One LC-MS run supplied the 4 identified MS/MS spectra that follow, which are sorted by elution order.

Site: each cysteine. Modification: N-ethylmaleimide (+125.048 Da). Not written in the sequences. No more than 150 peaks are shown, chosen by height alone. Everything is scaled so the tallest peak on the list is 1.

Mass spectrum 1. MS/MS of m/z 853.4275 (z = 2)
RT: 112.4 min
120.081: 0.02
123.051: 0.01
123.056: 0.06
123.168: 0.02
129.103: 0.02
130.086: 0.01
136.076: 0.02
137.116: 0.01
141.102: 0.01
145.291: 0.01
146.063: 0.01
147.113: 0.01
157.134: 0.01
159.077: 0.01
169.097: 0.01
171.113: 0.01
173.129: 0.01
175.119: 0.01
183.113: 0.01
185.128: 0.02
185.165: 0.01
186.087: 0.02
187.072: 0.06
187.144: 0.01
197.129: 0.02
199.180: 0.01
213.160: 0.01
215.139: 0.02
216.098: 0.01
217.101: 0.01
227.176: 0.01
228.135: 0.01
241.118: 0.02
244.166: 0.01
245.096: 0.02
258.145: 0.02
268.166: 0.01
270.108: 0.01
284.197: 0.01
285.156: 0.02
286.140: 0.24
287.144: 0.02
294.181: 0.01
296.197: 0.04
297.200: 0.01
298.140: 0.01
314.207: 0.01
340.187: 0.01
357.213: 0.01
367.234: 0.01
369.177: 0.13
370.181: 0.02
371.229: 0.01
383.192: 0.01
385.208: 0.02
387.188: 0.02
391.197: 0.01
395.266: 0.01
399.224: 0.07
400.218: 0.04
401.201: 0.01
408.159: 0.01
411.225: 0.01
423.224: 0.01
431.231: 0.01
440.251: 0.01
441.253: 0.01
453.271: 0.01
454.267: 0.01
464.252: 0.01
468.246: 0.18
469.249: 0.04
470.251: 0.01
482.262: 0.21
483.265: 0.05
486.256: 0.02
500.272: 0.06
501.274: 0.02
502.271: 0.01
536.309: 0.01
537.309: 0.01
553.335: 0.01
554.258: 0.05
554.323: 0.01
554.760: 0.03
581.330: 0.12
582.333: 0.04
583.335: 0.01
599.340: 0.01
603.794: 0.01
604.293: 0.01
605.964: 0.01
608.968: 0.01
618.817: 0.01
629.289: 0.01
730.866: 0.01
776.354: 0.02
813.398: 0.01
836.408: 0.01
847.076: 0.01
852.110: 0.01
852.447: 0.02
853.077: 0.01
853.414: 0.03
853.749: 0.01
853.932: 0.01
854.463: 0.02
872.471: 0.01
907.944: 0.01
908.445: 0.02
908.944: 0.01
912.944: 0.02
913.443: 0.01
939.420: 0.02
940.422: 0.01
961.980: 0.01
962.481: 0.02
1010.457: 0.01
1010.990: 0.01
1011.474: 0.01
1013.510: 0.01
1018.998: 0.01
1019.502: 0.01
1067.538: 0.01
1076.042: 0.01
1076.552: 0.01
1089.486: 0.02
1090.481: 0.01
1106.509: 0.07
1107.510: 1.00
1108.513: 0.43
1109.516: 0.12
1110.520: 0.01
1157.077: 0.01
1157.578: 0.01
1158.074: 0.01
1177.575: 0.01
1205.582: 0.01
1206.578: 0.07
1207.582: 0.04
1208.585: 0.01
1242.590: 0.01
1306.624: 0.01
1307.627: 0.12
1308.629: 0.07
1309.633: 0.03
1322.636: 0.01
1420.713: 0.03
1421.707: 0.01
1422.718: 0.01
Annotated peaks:
185.128 y1
400.218 y3
629.289 y5
776.354 y6
939.420 y7
1010.457 y8
1107.510 y9
554.258 y9^2
1206.578 y10
603.794 y10^2
1307.627 y11
1420.713 y12
187.072 b2
286.140 b3
399.224 b4
500.272 b5
599.340 b6
1306.624 b12
383.192 y3-NH3
482.262 b5-H2O
581.330 b6-H2O
159.077 a2
258.145 a3
371.229 a4
141.102 int. PA-CO
169.097 int. PA
171.113 int. AV
185.165 int. VI-CO
187.144 int. IT-CO
197.129 int. VP
213.160 int. VI
215.139 int. IT
216.098 int. SQ
268.166 int. VPA
284.197 int. AVI
296.197 int. VIT-H2O
314.207 int. VIT
431.231 int. VPAY
120.081 F immonium
136.076 Y immonium
287.144 b3 isotope
297.200 int. VIT-H2O isotope
483.265 b5-H2O isotope
501.274 b5 isotope
554.760 y9^2 isotope
582.333 b6-H2O isotope
583.335 b6-H2O 2nd isotope
604.293 y10^2 isotope
940.422 y7 isotope
1108.513 y9 isotope
1109.516 y9 2nd isotope
1110.520 y9 3rd isotope
1207.582 y10 isotope
1208.585 y10 2nd isotope
1308.629 y11 isotope
1309.633 y11 2nd isotope
1421.707 y12 isotope
1422.718 y12 2nd isotope
Sequences that fit:
1. DAVITVPAYFNDSQR(+10.01) (0.99)
Explained intensity: 71%; Neutral mass: 1704.840 Da; Order not shown by the fragments: D1-A2, N11-D12, S13-Q14

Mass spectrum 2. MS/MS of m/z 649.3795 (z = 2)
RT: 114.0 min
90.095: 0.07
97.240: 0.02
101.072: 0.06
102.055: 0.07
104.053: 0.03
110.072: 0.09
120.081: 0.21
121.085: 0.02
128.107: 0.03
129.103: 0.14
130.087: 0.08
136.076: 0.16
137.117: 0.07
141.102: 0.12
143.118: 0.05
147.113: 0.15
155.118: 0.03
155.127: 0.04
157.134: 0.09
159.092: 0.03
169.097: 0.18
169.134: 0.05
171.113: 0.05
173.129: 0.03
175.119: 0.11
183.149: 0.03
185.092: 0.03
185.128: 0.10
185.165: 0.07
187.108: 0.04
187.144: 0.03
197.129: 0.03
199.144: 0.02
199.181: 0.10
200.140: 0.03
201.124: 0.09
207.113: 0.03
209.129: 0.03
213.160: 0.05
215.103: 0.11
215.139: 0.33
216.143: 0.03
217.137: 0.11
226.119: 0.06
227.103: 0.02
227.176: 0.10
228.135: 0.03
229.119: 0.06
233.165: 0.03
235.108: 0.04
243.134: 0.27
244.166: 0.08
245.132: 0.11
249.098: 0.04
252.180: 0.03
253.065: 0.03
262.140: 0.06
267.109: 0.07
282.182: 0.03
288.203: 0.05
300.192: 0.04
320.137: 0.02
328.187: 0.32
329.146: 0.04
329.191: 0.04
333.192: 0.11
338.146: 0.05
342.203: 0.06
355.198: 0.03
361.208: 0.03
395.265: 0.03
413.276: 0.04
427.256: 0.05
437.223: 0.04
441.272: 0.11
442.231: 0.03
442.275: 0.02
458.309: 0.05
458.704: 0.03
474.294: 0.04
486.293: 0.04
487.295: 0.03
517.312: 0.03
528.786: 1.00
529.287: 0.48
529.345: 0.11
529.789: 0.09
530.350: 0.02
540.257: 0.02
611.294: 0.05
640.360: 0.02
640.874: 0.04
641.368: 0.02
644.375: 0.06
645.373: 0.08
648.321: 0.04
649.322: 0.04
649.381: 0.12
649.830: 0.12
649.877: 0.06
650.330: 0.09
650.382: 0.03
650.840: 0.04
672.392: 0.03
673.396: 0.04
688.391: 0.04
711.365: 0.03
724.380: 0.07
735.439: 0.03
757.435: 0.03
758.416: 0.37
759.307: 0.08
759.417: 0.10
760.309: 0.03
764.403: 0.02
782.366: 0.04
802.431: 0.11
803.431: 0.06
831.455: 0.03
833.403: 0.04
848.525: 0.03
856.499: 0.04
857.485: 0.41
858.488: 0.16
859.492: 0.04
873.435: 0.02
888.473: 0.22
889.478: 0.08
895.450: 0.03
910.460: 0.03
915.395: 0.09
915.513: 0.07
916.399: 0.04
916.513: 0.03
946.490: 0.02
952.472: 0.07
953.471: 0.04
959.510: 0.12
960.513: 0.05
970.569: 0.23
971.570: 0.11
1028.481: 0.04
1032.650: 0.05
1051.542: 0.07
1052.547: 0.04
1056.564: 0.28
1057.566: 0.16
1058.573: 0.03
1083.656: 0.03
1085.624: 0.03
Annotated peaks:
175.119 y1
288.203 y2
458.309 y4
529.345 y5
644.375 y6
758.416 y7
857.485 y8
970.569 y9
1083.656 y10
215.103 b2
328.187 b3
441.272 b4
187.108 a2
300.192 a3
413.276 a4
649.381 prec^2
329.146 int. VNN(+0.98)
342.203 int. DIL
442.231 int. LVNN(+0.98)
329.191 b3 isotope
442.275 b4 isotope
530.350 y5 isotope
649.877 prec^2 isotope
650.382 prec^2 2nd isotope
759.417 y7 isotope
858.488 y8 isotope
859.492 y8 2nd isotope
971.570 y9 isotope
Sequences that fit:
1. VDILVNN(+0.98)AGILR (0.95)
Explained intensity: 24%; Source protein: Peroxisomal multifunctional enzyme type 2 (Mfe2, Q9VXJ0); Neutral mass: 1296.744 Da; Order not shown by the fragments: V1-D2, G9-I10

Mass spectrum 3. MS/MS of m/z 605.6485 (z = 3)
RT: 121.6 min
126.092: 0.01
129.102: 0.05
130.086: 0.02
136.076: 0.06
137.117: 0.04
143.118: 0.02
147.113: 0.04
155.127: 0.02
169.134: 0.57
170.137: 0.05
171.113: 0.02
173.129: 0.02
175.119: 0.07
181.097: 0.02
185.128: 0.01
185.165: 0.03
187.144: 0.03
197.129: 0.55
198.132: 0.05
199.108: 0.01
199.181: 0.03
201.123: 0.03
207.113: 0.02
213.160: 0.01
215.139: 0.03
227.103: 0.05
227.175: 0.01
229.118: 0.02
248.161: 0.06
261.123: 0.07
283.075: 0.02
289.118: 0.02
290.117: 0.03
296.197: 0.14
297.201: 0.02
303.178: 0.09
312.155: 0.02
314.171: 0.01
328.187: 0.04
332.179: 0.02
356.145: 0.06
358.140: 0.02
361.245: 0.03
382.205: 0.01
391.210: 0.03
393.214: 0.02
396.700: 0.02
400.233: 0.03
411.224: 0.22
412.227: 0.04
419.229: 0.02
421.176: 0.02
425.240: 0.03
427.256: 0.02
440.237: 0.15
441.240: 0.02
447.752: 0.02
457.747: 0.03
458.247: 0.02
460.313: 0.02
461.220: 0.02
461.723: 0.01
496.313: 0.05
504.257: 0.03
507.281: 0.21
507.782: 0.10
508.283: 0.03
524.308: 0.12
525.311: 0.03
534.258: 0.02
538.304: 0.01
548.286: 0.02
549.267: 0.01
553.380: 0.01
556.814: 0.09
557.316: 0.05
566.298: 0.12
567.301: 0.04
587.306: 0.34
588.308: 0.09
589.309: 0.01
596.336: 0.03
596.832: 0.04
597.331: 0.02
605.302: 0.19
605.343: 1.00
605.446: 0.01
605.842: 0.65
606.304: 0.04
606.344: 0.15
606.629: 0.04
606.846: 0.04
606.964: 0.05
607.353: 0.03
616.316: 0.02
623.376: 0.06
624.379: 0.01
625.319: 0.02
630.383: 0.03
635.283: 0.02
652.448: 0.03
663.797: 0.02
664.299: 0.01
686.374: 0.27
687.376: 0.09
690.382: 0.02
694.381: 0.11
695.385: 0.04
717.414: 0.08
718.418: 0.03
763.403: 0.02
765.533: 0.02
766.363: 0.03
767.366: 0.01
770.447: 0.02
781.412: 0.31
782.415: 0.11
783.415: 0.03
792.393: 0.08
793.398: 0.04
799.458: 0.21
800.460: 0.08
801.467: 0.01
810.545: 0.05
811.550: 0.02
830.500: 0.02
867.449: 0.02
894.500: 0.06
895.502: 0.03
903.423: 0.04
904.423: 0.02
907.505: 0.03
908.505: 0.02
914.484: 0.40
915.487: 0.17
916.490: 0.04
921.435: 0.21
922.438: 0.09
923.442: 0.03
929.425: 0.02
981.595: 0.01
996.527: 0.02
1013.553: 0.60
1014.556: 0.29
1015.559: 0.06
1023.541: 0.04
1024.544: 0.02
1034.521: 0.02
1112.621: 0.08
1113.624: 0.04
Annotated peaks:
147.113 y1
248.161 y2
361.245 y3
460.313 y4
694.381 y6
781.412 y7
391.210 y7^2
894.500 y8
447.752 y8^2
1023.541 y9
625.319 y11^2
171.113 b1
419.229 b3
566.298 b4
332.179 b5^2
792.393 b6
396.700 b6^2
921.435 b7
461.220 b7^2
1034.521 b8
129.102 y1-H2O
130.086 y1-NH3
630.383 y6-CH4SO
717.414 y7-CH4SO
763.403 y7-H2O
382.205 y7-H2O^2
830.500 y8-CH4SO
616.316 y11-H2O^2
548.286 b4-H2O
549.267 b4-NH3
903.423 b7-H2O
143.118 a1
538.304 a4
356.145 int. PEE
421.176 int. SSM(+15.99)V
461.723 b7^2 isotope
567.301 b4 isotope
695.385 y6 isotope
718.418 y7-CH4SO isotope
782.415 y7 isotope
783.415 y7 2nd isotope
793.398 b6 isotope
895.502 y8 isotope
904.423 b7-H2O isotope
922.438 b7 isotope
923.442 b7 2nd isotope
1024.544 y9 isotope
Sequences that fit:
1. (+42.01)-KTFFPEEISSM(+15.99)VLTK (0.85)
Explained intensity: 19%; Source protein: Heat shock 70 kDa protein cognate 4 (Hsc70-4, P11147); Neutral mass: 1813.924 Da; Order not shown by the fragments: T2-F3, S10-M11

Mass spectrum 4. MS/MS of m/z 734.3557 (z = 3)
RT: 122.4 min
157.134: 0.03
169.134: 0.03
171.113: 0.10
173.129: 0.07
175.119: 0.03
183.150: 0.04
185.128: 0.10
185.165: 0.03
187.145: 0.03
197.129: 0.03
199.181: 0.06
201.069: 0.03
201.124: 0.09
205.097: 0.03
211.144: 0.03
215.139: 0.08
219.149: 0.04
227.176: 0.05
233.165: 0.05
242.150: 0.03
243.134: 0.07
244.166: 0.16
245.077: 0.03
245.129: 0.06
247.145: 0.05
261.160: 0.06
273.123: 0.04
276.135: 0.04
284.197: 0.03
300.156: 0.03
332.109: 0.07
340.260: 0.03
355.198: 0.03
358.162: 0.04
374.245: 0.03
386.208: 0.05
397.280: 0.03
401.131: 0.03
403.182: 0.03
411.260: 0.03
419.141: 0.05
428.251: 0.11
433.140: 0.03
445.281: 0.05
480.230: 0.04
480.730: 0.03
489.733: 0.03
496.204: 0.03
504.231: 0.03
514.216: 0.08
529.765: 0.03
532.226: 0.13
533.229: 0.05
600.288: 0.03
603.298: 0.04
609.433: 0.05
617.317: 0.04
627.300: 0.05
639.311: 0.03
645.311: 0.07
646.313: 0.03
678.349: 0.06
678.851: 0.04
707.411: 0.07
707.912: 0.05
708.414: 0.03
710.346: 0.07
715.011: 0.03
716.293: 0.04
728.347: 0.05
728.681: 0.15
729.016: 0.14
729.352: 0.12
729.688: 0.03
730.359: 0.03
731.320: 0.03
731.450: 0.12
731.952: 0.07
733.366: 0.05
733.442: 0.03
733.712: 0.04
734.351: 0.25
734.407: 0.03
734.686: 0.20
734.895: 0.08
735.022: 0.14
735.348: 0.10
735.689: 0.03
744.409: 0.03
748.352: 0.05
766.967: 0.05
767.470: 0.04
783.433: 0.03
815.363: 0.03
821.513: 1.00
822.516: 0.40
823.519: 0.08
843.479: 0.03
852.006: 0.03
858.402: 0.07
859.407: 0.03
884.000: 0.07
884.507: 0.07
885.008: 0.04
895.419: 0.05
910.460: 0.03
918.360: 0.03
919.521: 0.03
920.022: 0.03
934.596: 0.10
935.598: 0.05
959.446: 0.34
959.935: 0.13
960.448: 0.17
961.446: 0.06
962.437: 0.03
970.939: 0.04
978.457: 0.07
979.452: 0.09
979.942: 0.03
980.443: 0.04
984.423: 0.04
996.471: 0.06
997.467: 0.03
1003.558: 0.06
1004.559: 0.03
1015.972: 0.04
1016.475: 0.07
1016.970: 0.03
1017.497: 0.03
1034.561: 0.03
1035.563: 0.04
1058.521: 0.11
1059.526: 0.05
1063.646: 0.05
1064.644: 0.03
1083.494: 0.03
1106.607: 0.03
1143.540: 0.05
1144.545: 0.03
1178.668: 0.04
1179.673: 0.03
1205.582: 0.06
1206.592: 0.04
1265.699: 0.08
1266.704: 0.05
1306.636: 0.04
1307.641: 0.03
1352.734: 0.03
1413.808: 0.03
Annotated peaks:
244.166 y2
858.402 y6
959.446 y7
480.230 y7^2
1058.521 y8
529.765 y8^2
1205.582 y9
603.298 y9^2
1306.636 y10
1015.972 y16^2
171.113 b1
284.197 b2
748.352 b6
895.419 b7
996.471 b8
1143.540 b9
979.452 b15^2
355.198 y3-H2O
242.150 y4-H2O^2
645.311 y10-NH3^2
731.320 b6-NH3
978.457 b8-H2O
489.733 b8-H2O^2
970.939 b15-NH3^2
728.347 prec-H2O^3
728.681 prec-NH3^3
734.351 prec^3
480.730 y7^2 isotope
729.016 prec-NH3^3 isotope
729.352 prec-NH3^3 2nd isotope
729.688 prec-NH3^3 3rd isotope
734.686 prec^3 isotope
735.022 prec^3 2nd isotope
859.407 y6 isotope
960.448 y7 isotope
961.446 y7 2nd isotope
997.467 b8 isotope
1016.475 y16^2 isotope
1016.970 y16^2 2nd isotope
1059.526 y8 isotope
1144.545 b9 isotope
1206.592 y9 isotope
1307.641 y10 isotope
Sequences that fit:
1. (+42.01)-KIGDEYFTFVTECKEPK (0.90)
Explained intensity: 34%; Source protein: T-complex protein 1 subunit gamma (CCT3, P48605); Neutral mass: 2200.045 Da; Order not shown by the fragments: G3-Y6, E12-E15, P16-K17

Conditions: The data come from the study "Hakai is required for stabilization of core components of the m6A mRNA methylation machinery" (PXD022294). Taxonomy: Drosophila melanogaster. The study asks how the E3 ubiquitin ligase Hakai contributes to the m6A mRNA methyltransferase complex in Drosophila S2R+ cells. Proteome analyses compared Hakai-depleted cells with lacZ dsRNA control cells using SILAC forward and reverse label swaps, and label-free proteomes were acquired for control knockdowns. Sample details: strain: S2R+; material: cells; silac mix: Hakai knockdown (heavy) vs lacZ control knockdown (light), forward. The proteins had been digested by trypsin. MS instrument: Q Exactive Plus | fragmentation: HCD.